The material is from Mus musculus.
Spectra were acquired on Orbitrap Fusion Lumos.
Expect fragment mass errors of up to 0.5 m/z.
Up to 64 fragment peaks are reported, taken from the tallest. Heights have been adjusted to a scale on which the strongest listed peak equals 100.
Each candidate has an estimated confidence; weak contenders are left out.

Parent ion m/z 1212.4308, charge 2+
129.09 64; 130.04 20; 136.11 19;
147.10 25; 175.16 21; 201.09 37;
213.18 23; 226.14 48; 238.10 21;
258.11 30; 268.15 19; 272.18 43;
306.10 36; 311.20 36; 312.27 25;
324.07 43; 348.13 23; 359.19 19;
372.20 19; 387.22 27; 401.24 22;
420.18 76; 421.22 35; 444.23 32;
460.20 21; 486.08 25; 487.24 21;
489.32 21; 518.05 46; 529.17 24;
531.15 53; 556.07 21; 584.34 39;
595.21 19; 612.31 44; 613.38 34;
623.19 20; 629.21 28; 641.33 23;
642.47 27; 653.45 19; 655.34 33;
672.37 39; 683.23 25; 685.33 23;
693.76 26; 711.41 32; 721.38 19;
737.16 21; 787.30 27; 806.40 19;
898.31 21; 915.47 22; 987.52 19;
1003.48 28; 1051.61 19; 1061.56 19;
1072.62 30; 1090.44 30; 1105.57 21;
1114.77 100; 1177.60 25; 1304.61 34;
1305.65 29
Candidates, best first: no peptide assigned
Observed mass: 2422.847 Da